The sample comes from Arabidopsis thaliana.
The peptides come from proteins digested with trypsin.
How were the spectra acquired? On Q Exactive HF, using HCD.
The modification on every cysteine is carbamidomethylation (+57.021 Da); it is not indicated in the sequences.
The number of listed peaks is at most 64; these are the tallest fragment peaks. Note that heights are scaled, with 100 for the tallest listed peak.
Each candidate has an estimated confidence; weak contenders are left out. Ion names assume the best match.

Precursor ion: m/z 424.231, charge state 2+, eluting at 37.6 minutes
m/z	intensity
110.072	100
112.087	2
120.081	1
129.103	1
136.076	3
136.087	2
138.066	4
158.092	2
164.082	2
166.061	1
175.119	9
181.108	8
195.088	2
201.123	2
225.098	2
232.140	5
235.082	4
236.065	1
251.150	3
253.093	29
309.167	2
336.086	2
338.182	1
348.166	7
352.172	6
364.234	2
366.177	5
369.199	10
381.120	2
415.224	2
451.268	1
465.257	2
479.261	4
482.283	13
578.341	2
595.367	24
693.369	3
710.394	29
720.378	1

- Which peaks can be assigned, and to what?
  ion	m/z
y1	175.119
y2	232.140
y3	369.199
y4	482.283
y5	595.367
y6	710.394
b2	253.093
b3	366.177
b4	479.261
y1-NH3	158.092
y3-NH3	352.172
y4-NH3	465.257
y5-NH3	578.341
y6-NH3	693.369
b2-H2O	235.082
b3-H2O	348.166
a2	225.098
a3	338.182
a4	451.268
prec-H2O(2+)	415.224
internal HG	195.088
internal LH	251.150
internal ILH	364.234
H immonium	110.072
R-NH3 immonium	112.087

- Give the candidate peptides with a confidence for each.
  1. HDILHGR - 0.99